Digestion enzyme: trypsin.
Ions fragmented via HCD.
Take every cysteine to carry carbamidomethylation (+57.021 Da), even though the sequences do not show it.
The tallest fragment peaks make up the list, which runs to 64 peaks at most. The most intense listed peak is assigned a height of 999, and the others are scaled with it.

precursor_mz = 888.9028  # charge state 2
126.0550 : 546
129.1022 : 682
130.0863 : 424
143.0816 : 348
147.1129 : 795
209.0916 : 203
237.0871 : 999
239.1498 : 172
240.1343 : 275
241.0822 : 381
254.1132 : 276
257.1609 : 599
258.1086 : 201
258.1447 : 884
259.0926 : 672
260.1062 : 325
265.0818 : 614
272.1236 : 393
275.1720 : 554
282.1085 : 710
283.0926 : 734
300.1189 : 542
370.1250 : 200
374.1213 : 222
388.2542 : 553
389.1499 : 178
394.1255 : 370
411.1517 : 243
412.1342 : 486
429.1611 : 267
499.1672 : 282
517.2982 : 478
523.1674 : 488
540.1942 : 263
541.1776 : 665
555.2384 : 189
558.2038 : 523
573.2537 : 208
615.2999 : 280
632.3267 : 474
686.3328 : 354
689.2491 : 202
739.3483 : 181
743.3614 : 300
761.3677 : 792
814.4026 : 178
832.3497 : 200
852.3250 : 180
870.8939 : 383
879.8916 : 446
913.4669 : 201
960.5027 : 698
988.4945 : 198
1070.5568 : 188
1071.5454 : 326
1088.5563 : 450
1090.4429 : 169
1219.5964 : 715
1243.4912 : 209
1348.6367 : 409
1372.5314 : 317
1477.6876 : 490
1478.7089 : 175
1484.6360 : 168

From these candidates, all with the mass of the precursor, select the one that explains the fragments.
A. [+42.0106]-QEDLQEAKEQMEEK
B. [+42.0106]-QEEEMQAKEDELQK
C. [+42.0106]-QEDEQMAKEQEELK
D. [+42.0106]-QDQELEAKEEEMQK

It's B: [+42.0106]-QEEEMQAKEDELQK.

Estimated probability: 99%
Interpreted peaks:
  129.1022 y1-H2O
  130.0863 y1-NH3
  143.0816 a1
  147.1129 y1
  241.0822 internal EE-H2O
  257.1609 y2-H2O
  258.1447 y2-NH3
  259.0926 internal EE
  260.1062 internal MQ
  272.1236 a2
  275.1720 y2
  282.1085 b2-H2O
  283.0926 b2-NH3
  300.1189 b2
  374.1213 internal EDE
  388.2542 y3
  389.1499 internal EMQ
  411.1517 b3-H2O
  412.1342 b3-NH3
  429.1611 b3
  517.2982 y4
  540.1942 b4-H2O
  541.1776 b4-NH3
  558.2038 b4
  615.2999 y5-NH3
  632.3267 y5
  689.2491 b5
  739.3483 y12++
  743.3614 y6-H2O
  761.3677 y6
  879.8916 p-H2O++
  960.5027 y8
  1070.5568 y9-H2O
  1071.5454 y9-NH3
  1088.5563 y9
  1219.5964 y10
  1243.4912 b10-NH3
  1348.6367 y11
  1372.5314 b11-NH3
  1477.6876 y12
  1484.6360 b12-H2O